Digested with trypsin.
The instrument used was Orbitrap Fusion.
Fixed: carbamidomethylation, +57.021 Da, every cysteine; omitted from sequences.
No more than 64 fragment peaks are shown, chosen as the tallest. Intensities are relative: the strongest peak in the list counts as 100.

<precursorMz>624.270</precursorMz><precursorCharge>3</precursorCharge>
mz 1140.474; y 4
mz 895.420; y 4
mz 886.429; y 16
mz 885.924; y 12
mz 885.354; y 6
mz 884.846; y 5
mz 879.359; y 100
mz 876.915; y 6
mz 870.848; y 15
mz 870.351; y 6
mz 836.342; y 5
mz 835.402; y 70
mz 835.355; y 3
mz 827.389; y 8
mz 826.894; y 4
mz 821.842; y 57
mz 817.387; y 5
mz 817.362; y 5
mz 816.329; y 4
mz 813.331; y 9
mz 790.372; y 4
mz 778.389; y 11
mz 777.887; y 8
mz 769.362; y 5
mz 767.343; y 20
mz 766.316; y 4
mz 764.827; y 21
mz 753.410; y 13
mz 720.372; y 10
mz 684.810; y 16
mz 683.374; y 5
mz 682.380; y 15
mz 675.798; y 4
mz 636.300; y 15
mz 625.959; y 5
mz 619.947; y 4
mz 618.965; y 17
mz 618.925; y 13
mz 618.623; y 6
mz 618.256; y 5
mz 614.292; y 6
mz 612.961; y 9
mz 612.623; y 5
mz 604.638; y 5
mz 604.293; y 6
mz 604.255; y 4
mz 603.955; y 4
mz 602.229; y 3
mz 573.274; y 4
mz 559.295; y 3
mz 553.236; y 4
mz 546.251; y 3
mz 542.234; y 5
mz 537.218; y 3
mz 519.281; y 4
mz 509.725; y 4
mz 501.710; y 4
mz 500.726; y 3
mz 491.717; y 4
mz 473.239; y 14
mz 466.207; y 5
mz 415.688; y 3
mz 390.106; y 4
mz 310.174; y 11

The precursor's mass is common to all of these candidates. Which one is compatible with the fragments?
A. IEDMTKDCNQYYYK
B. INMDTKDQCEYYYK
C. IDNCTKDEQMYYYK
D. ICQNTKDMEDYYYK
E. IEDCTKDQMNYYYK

Best fit: C

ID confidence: 0.99
Interpreted peaks:
y2+: 310.174
y3+: 473.239
y4+: 636.300
y5+: 767.343
y10++: 684.810
y11++: 764.827
y12++: 821.842
y13++: 879.359
b10++: 618.256
y10-H2O++: 675.798
y12-NH3++: 813.331
y13-H2O++: 870.351
y13-NH3++: 870.848
int(DNC): 390.106